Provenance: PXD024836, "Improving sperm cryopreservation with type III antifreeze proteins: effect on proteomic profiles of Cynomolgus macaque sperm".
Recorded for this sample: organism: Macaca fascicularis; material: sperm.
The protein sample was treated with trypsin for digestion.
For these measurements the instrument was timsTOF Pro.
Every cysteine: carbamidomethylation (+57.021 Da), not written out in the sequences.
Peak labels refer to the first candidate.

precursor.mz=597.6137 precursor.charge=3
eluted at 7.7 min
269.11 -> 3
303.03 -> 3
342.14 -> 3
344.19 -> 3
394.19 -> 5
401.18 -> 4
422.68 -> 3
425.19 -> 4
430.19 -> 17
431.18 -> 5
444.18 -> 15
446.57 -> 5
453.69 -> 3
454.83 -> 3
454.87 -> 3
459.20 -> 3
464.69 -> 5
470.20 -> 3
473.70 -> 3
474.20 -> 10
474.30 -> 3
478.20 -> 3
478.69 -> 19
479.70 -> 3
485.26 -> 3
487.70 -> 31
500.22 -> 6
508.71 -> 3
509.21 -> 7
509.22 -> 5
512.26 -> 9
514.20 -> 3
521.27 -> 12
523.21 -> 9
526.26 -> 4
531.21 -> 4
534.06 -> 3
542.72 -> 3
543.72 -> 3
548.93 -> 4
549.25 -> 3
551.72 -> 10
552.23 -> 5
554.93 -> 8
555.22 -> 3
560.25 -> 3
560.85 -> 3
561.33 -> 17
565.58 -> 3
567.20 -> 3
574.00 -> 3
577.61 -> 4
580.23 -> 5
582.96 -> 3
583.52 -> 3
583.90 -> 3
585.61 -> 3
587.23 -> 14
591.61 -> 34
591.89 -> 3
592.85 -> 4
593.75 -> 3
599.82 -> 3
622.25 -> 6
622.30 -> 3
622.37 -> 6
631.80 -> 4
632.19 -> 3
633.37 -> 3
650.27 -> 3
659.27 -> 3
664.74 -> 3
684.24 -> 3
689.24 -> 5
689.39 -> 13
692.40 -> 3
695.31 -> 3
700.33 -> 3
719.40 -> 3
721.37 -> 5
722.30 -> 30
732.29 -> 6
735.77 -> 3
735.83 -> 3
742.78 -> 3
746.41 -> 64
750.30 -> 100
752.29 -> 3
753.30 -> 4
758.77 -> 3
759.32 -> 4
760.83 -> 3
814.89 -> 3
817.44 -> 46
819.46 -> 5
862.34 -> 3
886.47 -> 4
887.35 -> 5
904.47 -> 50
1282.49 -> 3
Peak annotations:
- 344.19: y3-17
- 401.18: b3
- 444.18: b7(2+)
- 474.30: y4
- 478.69: b8-18(2+)
- 487.70: b8(2+)
- 512.26: y11-18(2+)
- 514.20: b9-18(2+)
- 521.27: y11(2+)
- 523.21: b9(2+)
- 542.72: b10-18(2+)
- 551.72: b10(2+)
- 561.33: y5
- 580.23: b11(2+)
- 587.23: b5
- 591.61: p-18(3+)
- 622.30: y13-18(2+)
- 650.27: b13-18(2+)
- 659.27: b13(2+)
- 689.39: y7
- 722.30: a6
- 732.29: b6-18
- 746.41: y8
- 750.30: b6
- 759.32: b15(2+)
- 817.44: y9
- 886.47: y10-18
- 887.35: b7
- 904.47: y10
Call: ERDEGYHSAGGASLSVR
Match probability: 99%
Modified residues: none; Elemental formula: C73H115N25O28; Calculated mass: 1789.8343 Da; Precursor error: -8.4 ppm; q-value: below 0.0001; Observed mass: 1789.819 Da